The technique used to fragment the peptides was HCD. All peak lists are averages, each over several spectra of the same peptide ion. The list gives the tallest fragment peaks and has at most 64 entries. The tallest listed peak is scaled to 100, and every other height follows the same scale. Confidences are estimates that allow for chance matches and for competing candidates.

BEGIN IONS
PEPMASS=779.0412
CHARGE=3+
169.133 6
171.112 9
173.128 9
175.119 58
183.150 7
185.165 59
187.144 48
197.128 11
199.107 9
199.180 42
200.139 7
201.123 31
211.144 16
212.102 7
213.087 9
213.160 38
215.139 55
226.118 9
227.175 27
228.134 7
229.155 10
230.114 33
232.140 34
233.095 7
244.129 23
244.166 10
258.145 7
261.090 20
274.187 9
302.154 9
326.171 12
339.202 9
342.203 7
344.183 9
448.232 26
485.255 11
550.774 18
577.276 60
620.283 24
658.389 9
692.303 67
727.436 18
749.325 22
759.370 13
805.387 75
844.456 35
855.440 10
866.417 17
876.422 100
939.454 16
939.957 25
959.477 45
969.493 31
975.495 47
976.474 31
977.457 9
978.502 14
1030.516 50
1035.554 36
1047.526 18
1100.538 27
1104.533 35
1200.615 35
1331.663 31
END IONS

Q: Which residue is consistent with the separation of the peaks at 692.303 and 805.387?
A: The two peaks differ by 113.084; this matches leucine or isoleucine (L/I), residue mass 113.084.

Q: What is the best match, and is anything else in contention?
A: VIEGDKNVNMMEVAIDEACVR
Reliability: 0.99

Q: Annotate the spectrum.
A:
  171.112 int(VA)
  175.119 y1
  185.165 a2
  213.160 b2
  233.095 int(ME-CO)
  244.129 int(DK)
  261.090 int(ME)
  274.187 y2
  342.203 b3
  448.232 y4
  485.255 b9^2+
  550.774 b10^2+
  577.276 y5
  692.303 y6
  805.387 y7
  876.422 y8
  969.493 b9
  975.495 y9
  1100.538 b10
  1104.533 y10

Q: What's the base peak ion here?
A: At m/z 876.422 the ion is y8, which denotes the last 8 residues (AIDEACVR), charge 1+.

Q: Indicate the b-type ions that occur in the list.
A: b2, b3, b9 and b10.

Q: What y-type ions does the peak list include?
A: y1, y2, y4, y5, y6, y7, y8, y9 and y10.

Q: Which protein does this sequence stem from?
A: Phosphate-specific transport system accessory protein PhoU (phoU, P0A9K7), residues 54 to 74.